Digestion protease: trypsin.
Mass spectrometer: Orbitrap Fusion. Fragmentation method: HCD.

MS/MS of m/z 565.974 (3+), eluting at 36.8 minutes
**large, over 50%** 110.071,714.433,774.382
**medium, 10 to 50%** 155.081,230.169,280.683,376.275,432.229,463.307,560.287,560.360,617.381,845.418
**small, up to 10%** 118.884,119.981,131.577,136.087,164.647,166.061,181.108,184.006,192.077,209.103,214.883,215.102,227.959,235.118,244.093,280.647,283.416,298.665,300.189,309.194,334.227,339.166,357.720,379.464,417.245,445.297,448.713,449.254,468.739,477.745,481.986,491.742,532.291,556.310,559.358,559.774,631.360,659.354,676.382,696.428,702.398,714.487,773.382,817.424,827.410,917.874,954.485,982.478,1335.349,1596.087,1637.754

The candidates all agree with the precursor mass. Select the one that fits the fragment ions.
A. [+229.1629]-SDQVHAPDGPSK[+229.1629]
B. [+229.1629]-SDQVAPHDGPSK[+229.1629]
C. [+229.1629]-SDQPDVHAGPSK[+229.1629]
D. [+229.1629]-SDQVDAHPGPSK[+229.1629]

D, peptide [+229.1629]-SDQVDAHPGPSK[+229.1629]. Matching the b and y ions to the spectrum gives 9 for A, 9 for B, 8 for C and 15 for D.

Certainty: 0.99
Annotated peaks:
110.071,immonium H
155.081,internal-PG
181.108,internal-AH-CO
209.103,internal-AH
215.102,internal-VD
230.169,tag ion
235.118,internal-HP
244.093,internal-DQ
280.683,y3(2+)
300.189,y4-H2O(2+)
309.194,y4(2+)
339.166,internal-PGPS
357.720,y5(2+)
376.275,y1
417.245,y6-H2O(2+)
432.229,b2
445.297,y2-H2O
463.307,y2
491.742,b7(2+)
532.291,a3
559.774,b9-H2O(2+)
560.287,b3
560.360,y3
617.381,y4
631.360,a4
659.354,b4
696.428,y5-H2O
714.433,y5
774.382,b5
817.424,a6
827.410,b6-H2O
845.418,b6
954.485,a7
982.478,b7